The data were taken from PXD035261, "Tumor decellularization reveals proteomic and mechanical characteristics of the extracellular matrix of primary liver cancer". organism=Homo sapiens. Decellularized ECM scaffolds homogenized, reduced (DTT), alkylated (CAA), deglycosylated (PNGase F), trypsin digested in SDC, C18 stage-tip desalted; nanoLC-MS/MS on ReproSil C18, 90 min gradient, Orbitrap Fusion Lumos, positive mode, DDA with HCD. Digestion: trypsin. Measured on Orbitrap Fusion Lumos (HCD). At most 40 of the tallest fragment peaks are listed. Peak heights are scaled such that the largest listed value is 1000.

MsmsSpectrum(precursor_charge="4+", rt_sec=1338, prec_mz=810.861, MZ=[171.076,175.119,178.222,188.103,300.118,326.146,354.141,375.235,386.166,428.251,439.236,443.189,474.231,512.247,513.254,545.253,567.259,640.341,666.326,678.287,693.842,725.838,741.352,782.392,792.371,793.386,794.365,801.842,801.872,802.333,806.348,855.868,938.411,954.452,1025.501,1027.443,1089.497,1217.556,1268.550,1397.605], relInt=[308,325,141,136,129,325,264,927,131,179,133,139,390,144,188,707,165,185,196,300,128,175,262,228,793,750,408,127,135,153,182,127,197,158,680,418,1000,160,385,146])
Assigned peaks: 175.119 (y1 +R), 474.231 (y4 +P(ox)GE), 678.287 (y6 +GM(ox)), 806.348 (y7 +Q), 1089.497 (y10 +P(ox)GL), 545.253 (y10++), 1217.556 (y12 +GA), 1397.605 (b17), 1025.501 (y10-CH4SO), 513.254 (y10-CH4SO++), 354.141 (b5-NH3), 300.118 (int(P(ox)GE)), 386.166 (int(P(ox)GSQ)), 443.189 (int(P(ox)GSQG))
Putative peptide: GANGAP(ox)GNDGAKGDAGAP(ox)GAP(ox)GSQGAP(ox)GLQGM(ox)P(ox)GER
Estimated probability: 0.30
Precursor neutral mass: 3239.415 Da